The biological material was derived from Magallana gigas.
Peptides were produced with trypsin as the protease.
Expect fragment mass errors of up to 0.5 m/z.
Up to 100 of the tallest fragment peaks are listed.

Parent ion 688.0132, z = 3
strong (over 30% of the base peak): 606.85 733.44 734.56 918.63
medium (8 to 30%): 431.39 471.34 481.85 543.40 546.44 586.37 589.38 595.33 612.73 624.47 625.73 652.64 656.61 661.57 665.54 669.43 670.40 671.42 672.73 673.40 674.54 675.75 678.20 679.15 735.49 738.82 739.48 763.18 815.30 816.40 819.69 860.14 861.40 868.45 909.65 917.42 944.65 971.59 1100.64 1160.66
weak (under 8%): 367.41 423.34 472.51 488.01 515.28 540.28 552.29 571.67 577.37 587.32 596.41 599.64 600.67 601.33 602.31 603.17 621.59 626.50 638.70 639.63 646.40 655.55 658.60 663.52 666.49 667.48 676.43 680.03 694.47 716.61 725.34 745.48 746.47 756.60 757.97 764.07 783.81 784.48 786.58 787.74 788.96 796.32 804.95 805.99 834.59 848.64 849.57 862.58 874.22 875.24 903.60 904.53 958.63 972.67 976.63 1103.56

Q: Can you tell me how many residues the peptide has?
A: It has 19 residues.

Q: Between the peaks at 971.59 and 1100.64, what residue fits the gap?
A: They sit 129.05 apart, and that matches glutamate (E) (residue mass 129.04).

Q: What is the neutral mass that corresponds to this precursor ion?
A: From (m/z − 1.00728) × 3 we get 2061.018 Da.

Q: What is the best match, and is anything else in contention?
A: {"LLPGDVGYGVETQFDPQAR": 0.99}

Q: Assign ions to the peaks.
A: 471.34 = y4, 586.37 = y5, 733.44 = y6, 861.40 = y7, 431.39 = y7^2, 481.85 = y8^2, 546.44 = y9^2, 918.63 = y17^2, 595.33 = b6, 971.59 = b10, 1100.64 = b11, 665.54 = b13^2, 944.65 = b18^2, 577.37 = b6-18, 656.61 = b13-18^2, 624.47 = y11^2 or a7, 472.51 = y4 iso1, 587.32 = y5 iso1, 596.41 = b6 iso1, 862.58 = y7 iso1, 972.67 = b10 iso1